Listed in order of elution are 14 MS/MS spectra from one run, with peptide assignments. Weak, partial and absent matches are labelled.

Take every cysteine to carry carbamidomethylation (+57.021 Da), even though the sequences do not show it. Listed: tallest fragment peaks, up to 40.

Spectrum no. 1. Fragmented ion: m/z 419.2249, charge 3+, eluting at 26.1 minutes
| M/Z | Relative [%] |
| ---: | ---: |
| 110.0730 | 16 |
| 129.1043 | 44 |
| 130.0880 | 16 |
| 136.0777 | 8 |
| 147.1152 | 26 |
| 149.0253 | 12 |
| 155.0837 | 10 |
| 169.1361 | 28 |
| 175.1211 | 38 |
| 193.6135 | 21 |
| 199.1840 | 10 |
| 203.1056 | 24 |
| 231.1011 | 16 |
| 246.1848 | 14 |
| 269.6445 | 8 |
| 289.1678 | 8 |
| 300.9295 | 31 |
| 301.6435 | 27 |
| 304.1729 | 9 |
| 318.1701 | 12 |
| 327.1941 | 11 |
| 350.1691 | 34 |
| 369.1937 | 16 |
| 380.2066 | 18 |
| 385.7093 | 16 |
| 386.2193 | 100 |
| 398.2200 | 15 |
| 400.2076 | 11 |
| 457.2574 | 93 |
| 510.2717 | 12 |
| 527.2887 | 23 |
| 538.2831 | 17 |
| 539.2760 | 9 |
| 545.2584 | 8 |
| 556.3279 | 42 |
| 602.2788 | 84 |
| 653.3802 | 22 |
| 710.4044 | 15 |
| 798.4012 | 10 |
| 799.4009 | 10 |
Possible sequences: unassigned

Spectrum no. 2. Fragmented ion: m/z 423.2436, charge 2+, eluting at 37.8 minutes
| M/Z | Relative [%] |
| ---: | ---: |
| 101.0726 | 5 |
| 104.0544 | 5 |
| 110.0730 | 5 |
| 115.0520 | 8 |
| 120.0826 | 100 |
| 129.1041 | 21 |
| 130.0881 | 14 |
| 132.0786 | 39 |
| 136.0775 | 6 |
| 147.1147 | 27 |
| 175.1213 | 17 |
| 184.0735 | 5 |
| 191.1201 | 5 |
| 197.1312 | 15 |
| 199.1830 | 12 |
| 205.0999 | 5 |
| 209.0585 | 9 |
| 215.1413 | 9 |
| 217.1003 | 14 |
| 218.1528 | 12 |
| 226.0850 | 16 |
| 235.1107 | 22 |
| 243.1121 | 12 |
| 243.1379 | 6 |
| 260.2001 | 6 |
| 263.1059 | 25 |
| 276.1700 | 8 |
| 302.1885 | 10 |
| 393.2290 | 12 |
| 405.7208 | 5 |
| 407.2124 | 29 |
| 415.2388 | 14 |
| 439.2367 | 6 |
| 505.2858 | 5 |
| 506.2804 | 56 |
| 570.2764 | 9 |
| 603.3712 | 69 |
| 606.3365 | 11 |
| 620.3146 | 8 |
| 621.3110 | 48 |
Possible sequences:
1. NQPLAFR (75%)
2. other (25%)
Annotated peaks: Imm-Q 101.0726; Imm-F 120.0826; y1 175.1213; b2-NH3 226.0850; b2 243.1121; y5²⁺ 302.1885; y3 393.2290; b5-H2O 506.2804; y5 603.3712

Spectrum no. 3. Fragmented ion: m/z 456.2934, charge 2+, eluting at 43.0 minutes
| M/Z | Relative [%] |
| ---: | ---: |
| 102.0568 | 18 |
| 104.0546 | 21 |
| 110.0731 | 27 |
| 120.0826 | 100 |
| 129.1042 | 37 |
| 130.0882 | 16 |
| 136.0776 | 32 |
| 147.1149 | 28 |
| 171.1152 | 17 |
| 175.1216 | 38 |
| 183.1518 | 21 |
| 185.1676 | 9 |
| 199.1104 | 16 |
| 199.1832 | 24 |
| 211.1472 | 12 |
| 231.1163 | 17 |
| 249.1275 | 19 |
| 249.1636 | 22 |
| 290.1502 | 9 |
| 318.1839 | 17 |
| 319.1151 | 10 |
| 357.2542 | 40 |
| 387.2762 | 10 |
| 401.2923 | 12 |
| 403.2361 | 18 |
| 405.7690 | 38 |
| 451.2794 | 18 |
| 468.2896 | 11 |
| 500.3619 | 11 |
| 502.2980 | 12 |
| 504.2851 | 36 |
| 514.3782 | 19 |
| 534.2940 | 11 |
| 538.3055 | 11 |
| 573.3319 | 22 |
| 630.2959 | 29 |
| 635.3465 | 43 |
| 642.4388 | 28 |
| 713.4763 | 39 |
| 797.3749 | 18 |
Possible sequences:
1. TPAQIILR (99%)
Formula: C41H74N12O11
Calculated mass: 910.5600 Da
Bonds covered: 6 of 7
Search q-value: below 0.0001
Annotated peaks: a2 171.1152; y1 175.1216; b2 199.1104; y3 401.2923; y7²⁺ 405.7690; y4 514.3782; y5 642.4388; y6 713.4763

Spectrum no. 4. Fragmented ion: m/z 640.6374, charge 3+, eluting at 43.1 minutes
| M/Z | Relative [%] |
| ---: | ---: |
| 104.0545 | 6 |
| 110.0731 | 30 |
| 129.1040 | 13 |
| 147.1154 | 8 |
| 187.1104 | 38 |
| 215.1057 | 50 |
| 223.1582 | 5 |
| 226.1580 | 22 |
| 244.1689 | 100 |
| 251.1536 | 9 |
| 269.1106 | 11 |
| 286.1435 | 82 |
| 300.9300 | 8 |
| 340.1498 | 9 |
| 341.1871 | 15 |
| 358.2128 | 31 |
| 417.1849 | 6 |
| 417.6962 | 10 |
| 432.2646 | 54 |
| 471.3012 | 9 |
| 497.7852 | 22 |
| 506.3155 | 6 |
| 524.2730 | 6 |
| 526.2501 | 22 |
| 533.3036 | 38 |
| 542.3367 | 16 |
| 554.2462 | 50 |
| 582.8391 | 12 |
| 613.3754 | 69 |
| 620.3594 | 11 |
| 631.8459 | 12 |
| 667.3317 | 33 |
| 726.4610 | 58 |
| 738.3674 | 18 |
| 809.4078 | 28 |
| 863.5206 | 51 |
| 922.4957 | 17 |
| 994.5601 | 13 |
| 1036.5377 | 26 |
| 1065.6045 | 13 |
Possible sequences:
1. IGDGHFVTMAGPCSVESR (60%)
2. other (40%)
Annotated peaks: Imm-M 104.0545; Imm-H 110.0731; b3 286.1435; y7²⁺ 417.6962; b8-H2O 809.4078

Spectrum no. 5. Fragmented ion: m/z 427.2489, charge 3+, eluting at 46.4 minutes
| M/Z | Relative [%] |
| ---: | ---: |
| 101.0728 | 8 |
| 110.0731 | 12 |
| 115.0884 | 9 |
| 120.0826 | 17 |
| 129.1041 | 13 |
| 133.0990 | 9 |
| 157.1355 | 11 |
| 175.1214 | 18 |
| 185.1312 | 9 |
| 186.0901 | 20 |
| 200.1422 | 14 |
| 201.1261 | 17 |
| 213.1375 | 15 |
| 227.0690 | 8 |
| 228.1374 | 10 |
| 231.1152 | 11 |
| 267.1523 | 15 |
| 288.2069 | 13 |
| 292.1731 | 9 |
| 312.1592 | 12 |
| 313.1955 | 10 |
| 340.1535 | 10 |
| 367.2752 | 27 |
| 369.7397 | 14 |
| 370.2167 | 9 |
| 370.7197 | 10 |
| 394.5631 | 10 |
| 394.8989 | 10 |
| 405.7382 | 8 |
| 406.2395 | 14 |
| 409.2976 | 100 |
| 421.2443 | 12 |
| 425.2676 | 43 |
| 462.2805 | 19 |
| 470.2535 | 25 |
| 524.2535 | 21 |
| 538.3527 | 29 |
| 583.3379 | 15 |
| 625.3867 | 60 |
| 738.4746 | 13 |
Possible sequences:
1. QDIANLSIHLR (99%)
Formula: C55H94N18O17
Calculated mass: 1278.7044 Da
Bonds covered: 7 of 10
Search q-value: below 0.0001
Annotated peaks: a1 101.0728; Imm-H 110.0731; int(IA-CO) 157.1355; y1 175.1214; int(IA) 185.1312; int(AN) 186.0901; int(NL-CO) 200.1422; int(LS) 201.1261; y3²⁺ 213.1375; b2-NH3 227.0690; int(NL) 228.1374; y2 288.2069; y5²⁺ 313.1955; b3-NH3 340.1535; y6²⁺ 369.7397; parent-H2O³⁺ 421.2443; y3 425.2676; y8²⁺ 462.2805; b5-H2O 524.2535; y4 538.3527; y5 625.3867; y6 738.4746

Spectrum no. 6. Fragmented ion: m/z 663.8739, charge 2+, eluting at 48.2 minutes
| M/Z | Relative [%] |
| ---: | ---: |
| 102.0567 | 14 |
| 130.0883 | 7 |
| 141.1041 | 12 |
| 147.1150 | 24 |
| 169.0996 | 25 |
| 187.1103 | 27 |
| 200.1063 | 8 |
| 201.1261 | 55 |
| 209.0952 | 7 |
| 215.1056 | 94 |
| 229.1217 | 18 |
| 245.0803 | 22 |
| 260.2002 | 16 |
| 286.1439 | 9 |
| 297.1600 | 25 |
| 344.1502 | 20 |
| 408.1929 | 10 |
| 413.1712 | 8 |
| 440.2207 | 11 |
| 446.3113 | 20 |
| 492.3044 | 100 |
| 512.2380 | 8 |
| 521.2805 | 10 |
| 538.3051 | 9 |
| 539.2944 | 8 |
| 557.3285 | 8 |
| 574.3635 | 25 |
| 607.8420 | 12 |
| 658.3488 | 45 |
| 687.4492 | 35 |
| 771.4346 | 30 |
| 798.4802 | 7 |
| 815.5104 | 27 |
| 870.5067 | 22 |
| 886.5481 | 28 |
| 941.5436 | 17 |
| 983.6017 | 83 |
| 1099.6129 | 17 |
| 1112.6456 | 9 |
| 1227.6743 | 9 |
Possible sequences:
1. VDEPAQLQSVLK (99%)
Formula: C58H99N15O20
Calculated mass: 1325.7191 Da
Bonds covered: 9 of 11
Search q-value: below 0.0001
Annotated peaks: Imm-E 102.0567; y1-NH3 130.0883; int(PA-CO) 141.1041; y1 147.1150; int(PA) 169.0996; a2 187.1103; int(AQ) 200.1063; b2 215.1056; int(DE) 245.0803; y2 260.2002; int(PAQ) 297.1600; b3 344.1502; int(DEPA) 413.1712; y9²⁺ 492.3044; b5 512.2380; int(PAQLQ) 538.3051; y5 574.3635; y6 687.4492; y7-NH3 798.4802; y7 815.5104; y8 886.5481; y9 983.6017; y10 1112.6456; y11 1227.6743
Apparently also in the isolation window: DIGTAVLPDAEVK (2+), giving b2 229.1217; b3 286.1439; y6 658.3488; y7 771.4346; y8 870.5067; y9 941.5436; y11 1099.6129

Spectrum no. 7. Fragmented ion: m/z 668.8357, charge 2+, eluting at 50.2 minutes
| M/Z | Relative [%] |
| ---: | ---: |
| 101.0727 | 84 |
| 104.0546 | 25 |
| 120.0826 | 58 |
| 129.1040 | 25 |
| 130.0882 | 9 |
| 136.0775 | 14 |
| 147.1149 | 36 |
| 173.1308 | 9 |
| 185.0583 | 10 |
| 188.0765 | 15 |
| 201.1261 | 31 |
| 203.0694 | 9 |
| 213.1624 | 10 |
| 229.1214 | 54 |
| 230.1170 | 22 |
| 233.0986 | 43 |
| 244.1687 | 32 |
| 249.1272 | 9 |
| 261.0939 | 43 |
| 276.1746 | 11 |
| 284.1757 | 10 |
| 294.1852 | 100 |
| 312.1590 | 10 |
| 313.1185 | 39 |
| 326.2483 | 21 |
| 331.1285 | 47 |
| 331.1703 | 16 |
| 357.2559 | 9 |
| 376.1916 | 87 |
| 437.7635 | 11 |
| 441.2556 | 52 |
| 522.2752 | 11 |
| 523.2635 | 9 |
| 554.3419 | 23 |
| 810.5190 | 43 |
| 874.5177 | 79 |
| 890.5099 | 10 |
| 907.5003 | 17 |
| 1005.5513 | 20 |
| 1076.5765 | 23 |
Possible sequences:
1. MEADGTFEVLPK (90%)
Formula: C59H93N13O20S
Calculated mass: 1335.6381 Da
Bonds covered: 5 of 11
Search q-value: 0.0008
Annotated peaks: Imm-M 104.0546; Imm-F 120.0826; y1-H2O 129.1040; y1-NH3 130.0882; y1 147.1149; a2 233.0986; y2 244.1687; b2 261.0939; y3 357.2559; int(FEV) 376.1916; y8 890.5099; y10 1076.5765

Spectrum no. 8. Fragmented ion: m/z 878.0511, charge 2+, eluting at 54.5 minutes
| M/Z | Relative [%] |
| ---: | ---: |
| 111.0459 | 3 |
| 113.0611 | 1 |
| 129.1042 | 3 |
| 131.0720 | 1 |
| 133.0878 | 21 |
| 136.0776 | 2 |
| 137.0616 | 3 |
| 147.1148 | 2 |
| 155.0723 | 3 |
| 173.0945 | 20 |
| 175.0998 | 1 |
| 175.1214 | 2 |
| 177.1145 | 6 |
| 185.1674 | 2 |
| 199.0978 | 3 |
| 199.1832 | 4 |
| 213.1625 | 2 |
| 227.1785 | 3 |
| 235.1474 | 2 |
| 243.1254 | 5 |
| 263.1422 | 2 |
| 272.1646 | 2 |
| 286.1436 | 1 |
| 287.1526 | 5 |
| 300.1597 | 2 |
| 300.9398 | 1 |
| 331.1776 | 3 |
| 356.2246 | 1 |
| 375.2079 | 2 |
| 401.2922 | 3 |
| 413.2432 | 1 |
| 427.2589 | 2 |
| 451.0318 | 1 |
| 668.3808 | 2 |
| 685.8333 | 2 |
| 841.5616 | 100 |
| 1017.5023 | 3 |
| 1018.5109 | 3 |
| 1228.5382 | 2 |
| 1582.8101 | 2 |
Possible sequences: no peptide assigned

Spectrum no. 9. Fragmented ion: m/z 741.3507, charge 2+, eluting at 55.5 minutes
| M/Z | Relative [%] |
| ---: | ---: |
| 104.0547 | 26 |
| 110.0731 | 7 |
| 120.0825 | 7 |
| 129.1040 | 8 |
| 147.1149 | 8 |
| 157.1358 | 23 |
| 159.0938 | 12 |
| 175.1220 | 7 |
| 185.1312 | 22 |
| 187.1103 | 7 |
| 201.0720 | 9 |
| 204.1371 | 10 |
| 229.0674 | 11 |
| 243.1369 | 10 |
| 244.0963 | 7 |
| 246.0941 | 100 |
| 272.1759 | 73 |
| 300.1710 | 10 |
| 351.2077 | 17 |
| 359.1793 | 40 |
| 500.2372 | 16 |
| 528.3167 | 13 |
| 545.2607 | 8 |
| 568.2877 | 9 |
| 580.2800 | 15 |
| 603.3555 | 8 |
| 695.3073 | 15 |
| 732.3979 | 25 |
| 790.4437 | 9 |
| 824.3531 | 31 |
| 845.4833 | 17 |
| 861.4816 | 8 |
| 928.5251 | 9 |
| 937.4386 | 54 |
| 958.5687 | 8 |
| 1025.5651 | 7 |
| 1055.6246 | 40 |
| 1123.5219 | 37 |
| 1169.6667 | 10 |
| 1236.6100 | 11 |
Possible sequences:
1. MNLWLEDNDFGK (99%)
Formula: C66H96N16O21S
Calculated mass: 1480.6657 Da
Bonds covered: 9 of 11
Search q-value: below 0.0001
Annotated peaks: Imm-M 104.0547; Imm-F 120.0825; y1-H2O 129.1040; y1 147.1149; Imm-W 159.0938; y2-NH3 187.1103; y2 204.1371; b2-NH3 229.0674; int(LE) 243.1369; b2 246.0941; y3 351.2077; b3 359.1793; b4 545.2607; y5 580.2800; y6 695.3073; y7 824.3531; y8 937.4386; y9 1123.5219; y10 1236.6100

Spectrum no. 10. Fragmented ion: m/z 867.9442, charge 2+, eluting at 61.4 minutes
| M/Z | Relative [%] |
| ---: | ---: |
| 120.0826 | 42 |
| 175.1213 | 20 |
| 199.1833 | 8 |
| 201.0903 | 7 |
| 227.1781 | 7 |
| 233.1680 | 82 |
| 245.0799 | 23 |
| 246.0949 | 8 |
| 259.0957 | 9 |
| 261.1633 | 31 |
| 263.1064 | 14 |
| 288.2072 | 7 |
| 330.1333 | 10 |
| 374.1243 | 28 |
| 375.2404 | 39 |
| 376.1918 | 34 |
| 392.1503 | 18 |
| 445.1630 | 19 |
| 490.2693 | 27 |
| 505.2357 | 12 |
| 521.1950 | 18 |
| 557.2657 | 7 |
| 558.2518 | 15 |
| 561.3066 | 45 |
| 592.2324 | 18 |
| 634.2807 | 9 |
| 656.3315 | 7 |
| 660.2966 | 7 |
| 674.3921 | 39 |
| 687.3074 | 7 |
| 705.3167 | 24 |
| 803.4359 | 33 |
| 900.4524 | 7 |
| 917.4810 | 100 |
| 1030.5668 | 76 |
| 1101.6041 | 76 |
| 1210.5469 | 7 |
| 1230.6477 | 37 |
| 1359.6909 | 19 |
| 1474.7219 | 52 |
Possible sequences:
1. IFDEEALNELADSIR (99%)
Formula: C75H119N19O28
Calculated mass: 1733.8472 Da
Bonds covered: 13 of 14
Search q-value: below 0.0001
Annotated peaks: Imm-F 120.0826; y1 175.1213; int(EA) 201.0903; a2 233.1680; int(DE) 245.0799; int(EE) 259.0957; b2 261.1633; int(FD) 263.1064; y2 288.2072; int(EEA) 330.1333; int(DEE) 374.1243; y3 375.2404; b3 376.1918; int(FDE) 392.1503; int(DEEA) 445.1630; y4 490.2693; b4 505.2357; int(FDEE) 521.1950; y5 561.3066; b5 634.2807; y6 674.3921; b6-H2O 687.3074; b6 705.3167; y7 803.4359; y8-NH3 900.4524; y8 917.4810; y9 1030.5668; y10 1101.6041; y11 1230.6477; y12 1359.6909; y13 1474.7219

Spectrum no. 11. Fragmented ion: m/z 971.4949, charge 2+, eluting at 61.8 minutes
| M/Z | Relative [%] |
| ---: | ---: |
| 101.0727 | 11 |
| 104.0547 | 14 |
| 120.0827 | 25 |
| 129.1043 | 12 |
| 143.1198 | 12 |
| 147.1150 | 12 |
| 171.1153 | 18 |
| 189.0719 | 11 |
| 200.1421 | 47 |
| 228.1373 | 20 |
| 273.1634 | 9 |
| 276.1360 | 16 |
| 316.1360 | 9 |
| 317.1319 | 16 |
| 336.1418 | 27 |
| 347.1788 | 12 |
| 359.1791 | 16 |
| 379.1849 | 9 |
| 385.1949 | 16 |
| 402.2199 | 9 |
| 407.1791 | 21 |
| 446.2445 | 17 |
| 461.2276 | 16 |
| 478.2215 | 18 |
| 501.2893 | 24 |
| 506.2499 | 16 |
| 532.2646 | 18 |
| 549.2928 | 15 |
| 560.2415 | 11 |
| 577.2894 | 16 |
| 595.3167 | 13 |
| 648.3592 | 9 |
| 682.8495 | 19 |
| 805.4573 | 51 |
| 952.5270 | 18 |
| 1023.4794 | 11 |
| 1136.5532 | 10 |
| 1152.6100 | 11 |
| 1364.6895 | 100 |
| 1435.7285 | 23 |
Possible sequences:
1. AVMGFAPDAEFPLTFAEK via the M+1 peak (90%)
Formula: C91H133N19O26S
Calculated mass: 1939.9390 Da
Bonds covered: 9 of 17
Annotated peaks: Imm-M 104.0547; Imm-F 120.0827; y1-H2O 129.1043; a2 143.1198; y1 147.1150; b2 171.1153; int(MG) 189.0719; int(GFA) 276.1360; int(MGF) 336.1418; b4 359.1791; int(MGFA) 407.1791; b5 506.2499; a6 549.2928; int(PDAEF) 560.2415; b6 577.2894; y5 595.3167; y12²⁺ 682.8495; y7 805.4573; y8 952.5270; y10 1152.6100; y12 1364.6895; y13 1435.7285

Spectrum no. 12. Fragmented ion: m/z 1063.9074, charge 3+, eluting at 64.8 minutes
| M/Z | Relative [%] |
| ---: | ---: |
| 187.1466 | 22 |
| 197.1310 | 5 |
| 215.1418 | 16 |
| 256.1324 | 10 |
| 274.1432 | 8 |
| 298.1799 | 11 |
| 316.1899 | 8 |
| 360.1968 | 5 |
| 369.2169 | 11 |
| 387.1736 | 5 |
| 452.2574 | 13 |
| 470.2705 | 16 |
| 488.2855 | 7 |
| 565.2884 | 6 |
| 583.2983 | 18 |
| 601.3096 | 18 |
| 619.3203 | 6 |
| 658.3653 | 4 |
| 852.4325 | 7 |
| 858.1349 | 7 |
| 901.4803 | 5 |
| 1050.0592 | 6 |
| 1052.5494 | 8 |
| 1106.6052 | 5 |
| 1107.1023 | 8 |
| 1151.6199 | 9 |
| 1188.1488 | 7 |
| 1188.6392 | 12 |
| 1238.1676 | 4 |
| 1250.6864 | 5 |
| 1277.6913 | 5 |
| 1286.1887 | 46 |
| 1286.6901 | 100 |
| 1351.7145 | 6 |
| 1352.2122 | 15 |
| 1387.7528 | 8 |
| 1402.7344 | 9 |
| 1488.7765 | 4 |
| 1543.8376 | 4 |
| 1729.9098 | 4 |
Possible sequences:
1. TLTATMPVYLNALAGEGVHVVTVNEYLASR (90%)
Formula: C142H229N37O44S
Calculated mass: 3188.6540 Da
Bonds covered: 14 of 29
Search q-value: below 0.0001
Annotated peaks: a2 187.1466; b2-H2O 197.1310; b2 215.1418; int(TAT-H2O) 256.1324; int(TAT) 274.1432; b3-H2O 298.1799; b3 316.1899; int(PVY) 360.1968; b4-H2O 369.2169; b5-H2O 470.2705; b6-H2O 601.3096; b6 619.3203; int(PVYLNA) 658.3653; y7 852.4325; y20²⁺ 1050.0592; y9 1052.5494; y21²⁺ 1106.6052; y21²⁺+i 1107.1023; y10 1151.6199; y22²⁺ 1188.1488; y11 1250.6864; y24-NH3²⁺ 1277.6913; y24²⁺ 1286.1887; y24²⁺+i 1286.6901; y25²⁺ 1351.7145; y25²⁺+i 1352.2122; y12 1387.7528; y14 1543.8376; y16 1729.9098

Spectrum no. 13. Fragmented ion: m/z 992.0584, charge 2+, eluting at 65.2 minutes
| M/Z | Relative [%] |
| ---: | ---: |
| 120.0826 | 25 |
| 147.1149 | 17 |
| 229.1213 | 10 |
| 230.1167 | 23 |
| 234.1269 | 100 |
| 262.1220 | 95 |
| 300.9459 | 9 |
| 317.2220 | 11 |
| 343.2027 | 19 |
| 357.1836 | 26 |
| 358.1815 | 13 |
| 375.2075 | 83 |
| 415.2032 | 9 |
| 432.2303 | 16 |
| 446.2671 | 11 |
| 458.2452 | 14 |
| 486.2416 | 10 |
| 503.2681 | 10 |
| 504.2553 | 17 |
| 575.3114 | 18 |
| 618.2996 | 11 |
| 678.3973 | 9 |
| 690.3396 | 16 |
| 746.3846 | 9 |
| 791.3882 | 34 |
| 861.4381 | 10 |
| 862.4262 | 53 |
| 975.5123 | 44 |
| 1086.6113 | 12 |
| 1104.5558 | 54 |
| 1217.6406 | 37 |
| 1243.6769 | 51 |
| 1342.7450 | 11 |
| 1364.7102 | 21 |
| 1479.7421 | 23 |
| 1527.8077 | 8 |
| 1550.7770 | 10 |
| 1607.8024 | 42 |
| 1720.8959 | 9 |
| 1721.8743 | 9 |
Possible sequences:
1. TQLLNAVPMEVVALDLEK (90%)
Formula: C88H151N21O28S
Calculated mass: 1982.0758 Da
Bonds covered: 5 of 17
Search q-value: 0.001
Annotated peaks: y1 147.1149; b2 230.1167; b3 343.2027; y11 1243.6769; y12 1342.7450
Apparently also in the isolation window: NFLGADFLELATDEEAVK (2+), giving b2 262.1220; y3 317.2220; b3 375.2075; b4 432.2303; y4 446.2671; b5 503.2681; y5 575.3114; b6 618.2996; y6 690.3396; y7 791.3882; y8 862.4262; y9 975.5123; y10 1104.5558; y11 1217.6406; y12 1364.7102; y13 1479.7421; y14 1550.7770; y15 1607.8024; y16 1720.8959

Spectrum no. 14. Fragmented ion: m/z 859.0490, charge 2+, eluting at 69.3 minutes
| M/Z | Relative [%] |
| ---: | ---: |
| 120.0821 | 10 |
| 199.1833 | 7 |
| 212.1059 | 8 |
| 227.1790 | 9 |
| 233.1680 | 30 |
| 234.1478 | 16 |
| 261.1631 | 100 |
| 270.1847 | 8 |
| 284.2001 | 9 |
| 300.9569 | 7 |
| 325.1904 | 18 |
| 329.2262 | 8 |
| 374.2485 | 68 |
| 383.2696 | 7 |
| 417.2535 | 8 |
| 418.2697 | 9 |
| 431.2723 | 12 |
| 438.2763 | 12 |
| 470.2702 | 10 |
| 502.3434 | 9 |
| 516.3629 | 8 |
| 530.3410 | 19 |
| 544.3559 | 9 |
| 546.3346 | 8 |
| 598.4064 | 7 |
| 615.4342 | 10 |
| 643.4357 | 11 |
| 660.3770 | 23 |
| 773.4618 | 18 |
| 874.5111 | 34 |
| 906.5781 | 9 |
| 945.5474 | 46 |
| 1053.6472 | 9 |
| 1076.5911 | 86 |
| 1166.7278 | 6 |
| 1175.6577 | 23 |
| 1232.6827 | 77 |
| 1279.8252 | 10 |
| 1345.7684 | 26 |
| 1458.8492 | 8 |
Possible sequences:
1. NPLIILFPIILPEPK (90%)
Formula: C86H141N17O19
Calculated mass: 1716.0590 Da
Bonds covered: 7 of 14
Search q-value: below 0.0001
Annotated peaks: Imm-F 120.0821; b2 212.1059; b3 325.1904; b4 438.2763; y4 470.2702; y8 906.5781; y9 1053.6472; y10 1166.7278; y11 1279.8252
Apparently also in the isolation window: LFLLGVMATLNQALSK (2+), giving y2 234.1478; b2 261.1631; b3 374.2485; y4 418.2697; b5 544.3559; y5 546.3346; y6 660.3770; y7 773.4618; y8 874.5111; y9 945.5474; y10 1076.5911; y11 1175.6577; y12 1232.6827; y13 1345.7684; y14 1458.8492

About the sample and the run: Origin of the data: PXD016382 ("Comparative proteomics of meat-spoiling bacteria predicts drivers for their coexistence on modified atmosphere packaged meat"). Proteolytic enzyme: trypsin. Fragmentation: HCD; instrument: Q Exactive HF-X.